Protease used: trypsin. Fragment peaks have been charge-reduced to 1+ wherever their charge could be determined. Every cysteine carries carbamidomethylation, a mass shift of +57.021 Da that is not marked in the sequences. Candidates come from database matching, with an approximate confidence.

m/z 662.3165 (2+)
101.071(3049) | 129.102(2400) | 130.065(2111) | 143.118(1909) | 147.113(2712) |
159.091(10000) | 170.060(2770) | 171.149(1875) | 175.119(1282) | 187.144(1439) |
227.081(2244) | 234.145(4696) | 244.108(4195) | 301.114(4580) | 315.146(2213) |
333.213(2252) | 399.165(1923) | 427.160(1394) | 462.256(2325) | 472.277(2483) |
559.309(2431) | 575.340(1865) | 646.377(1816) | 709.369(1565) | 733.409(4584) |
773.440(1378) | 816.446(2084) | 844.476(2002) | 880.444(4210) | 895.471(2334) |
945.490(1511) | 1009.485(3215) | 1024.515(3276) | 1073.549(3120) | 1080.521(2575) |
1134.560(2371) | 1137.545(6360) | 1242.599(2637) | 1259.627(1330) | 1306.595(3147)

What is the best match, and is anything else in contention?
- WGAEM[Oxidation]SALEVSK, confident, 99%

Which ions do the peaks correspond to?
129.10  y1-H2O
147.11  y1
159.09  Imm-W
234.15  y2
244.11  b2
315.15  b3
333.21  y3
462.26  y4
575.34  y5
646.38  y6
733.41  y7
816.45  y8-CH4SO
880.44  y8
945.49  y9-CH4SO
1009.49  y9
1073.55  y11-CH4SO
1080.52  y10
1137.55  y11

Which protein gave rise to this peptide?
Nuclear-pore anchor (LOC104243124, A0A1U7XX72, Nicotiana sylvestris), residues 1129 to 1140; the same sequence is also encoded elsewhere (other genes: 3).

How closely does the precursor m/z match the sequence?
Calculated m/z 662.3161 implies an error of +0.6 ppm.

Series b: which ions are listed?
b2 and b3.

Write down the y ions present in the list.
y1, y2, y3, y4, y5, y6, y7, y8, y9, y10 and y11.